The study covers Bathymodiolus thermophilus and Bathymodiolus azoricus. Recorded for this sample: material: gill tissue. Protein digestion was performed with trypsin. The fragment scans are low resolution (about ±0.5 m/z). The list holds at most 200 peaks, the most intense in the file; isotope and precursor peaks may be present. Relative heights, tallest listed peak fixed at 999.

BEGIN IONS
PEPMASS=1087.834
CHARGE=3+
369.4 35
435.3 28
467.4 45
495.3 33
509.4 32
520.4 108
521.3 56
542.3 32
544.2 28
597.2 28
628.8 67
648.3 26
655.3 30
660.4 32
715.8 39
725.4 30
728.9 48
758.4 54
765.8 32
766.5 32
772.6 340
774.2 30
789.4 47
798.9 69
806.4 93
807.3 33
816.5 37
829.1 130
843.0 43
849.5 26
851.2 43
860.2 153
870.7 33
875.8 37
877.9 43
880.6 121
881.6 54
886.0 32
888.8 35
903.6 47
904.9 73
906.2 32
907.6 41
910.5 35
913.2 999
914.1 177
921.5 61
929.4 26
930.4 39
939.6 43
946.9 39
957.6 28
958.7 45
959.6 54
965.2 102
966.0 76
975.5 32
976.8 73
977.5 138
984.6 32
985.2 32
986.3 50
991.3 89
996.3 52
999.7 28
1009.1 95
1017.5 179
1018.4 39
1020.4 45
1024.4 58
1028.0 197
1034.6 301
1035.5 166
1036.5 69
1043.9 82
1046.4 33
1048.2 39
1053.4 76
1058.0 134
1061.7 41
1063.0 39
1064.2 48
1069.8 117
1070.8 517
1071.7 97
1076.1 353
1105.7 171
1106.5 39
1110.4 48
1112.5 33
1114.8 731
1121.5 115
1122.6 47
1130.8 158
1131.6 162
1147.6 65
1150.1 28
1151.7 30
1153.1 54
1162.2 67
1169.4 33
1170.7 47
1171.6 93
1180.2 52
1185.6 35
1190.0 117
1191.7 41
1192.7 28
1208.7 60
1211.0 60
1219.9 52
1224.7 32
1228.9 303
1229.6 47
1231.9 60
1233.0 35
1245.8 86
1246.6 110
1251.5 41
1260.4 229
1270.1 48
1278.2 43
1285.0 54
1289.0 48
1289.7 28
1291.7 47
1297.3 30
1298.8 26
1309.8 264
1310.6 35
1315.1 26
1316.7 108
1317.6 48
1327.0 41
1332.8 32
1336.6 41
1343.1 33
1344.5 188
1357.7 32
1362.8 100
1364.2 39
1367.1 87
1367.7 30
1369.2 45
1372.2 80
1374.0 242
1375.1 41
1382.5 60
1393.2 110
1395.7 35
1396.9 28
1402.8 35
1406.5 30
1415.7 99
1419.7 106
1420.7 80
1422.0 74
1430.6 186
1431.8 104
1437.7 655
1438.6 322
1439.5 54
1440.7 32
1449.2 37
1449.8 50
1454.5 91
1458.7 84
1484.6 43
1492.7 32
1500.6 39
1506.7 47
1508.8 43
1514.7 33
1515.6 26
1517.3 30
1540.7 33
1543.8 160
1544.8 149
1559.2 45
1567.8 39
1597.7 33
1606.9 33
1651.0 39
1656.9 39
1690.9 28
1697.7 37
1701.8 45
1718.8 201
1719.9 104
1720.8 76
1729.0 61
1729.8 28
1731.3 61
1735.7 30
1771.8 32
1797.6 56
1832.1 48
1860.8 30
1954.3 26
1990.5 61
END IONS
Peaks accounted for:
y5: 520.4
y9: 880.6
y13: 1316.7
y14 +N: 1430.6
y15 +I: 1543.8
y15^2: 772.6
y16 +I: 1656.9
y16^2: 829.1
y18^2 +PA: 913.2
y20^2 +TQ: 1028.0
y21^2 +S: 1070.8
y22^2 +S: 1114.8
y24^2 +DI: 1228.9
y25^2 +V: 1278.2
b7: 806.4
b8 +D: 921.5
b9 +I: 1034.6
b10 +S: 1121.5
b13 +STQ: 1437.7
b16 +PAI: 1718.8
b16^2: 860.2
b19^2 +INA: 1009.1
y7-18: 660.4
y22-18^2: 1105.7
b7-17: 789.4
b9-17: 1017.5
b13-18: 1419.7
b26-18^2: 1362.8
b7 iso1: 807.3
y9 iso1: 881.6
b9-17 iso1: 1018.4
b9 iso1: 1035.5
b10 iso1: 1122.6
y13 iso1: 1317.6
y14 iso1: 1431.8
b13 iso1: 1438.6
y15 iso1: 1544.8
b16 iso1: 1719.9
Potential peptides:
  AFQMDNVDISSTQPAIINADSYDSSASTNAK | confident
Elemental formula: C136H213N37O54S
Intensity explained: 44%